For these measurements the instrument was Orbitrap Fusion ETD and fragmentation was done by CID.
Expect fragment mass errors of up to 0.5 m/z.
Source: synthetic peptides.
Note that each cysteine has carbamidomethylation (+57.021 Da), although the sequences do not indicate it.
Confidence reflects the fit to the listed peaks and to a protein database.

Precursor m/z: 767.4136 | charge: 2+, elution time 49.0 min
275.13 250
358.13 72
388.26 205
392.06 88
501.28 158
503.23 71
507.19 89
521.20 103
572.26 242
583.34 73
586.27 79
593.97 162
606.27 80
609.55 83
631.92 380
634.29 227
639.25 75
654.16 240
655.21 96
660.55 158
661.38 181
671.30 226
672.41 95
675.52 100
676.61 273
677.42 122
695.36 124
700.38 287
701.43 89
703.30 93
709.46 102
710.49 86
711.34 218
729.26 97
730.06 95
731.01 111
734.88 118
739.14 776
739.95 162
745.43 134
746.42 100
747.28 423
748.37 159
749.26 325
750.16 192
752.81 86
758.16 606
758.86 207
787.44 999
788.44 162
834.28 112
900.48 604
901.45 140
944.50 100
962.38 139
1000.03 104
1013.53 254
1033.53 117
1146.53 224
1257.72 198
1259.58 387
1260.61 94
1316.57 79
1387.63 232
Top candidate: FEDELLSQALLGAK
Certainty: 0.99
Lower-ranked matches: n/a
Molecular formula: C69H112N16O23
Theoretical neutral mass: 1532.8086 Da
Intensity explained: 55%
Observed mass: 1532.813 Da
Stretches of unproven order: F1-E2
Peak annotations:
- y3, 275.13
- y4, 388.26
- b3, 392.06
- y5, 501.28
- b4-H2O, 503.23
- y10++, 507.19
- b4, 521.20
- y6, 572.26
- a5, 606.27
- b5, 634.29
- y7, 700.38
- y7 isotope, 701.43
- b6-H2O, 729.26
- b6, 747.28
- b6 isotope, 748.37
- prec-H2O++, 758.16
- y8, 787.44
- y8 isotope, 788.44
- b7, 834.28
- y9, 900.48
- y9 isotope, 901.45
- b8, 962.38
- y10, 1013.53
- b9, 1033.53
- b10, 1146.53
- y12, 1257.72
- b11, 1259.58
- b11 isotope, 1260.61
- b12, 1316.57
- b13, 1387.63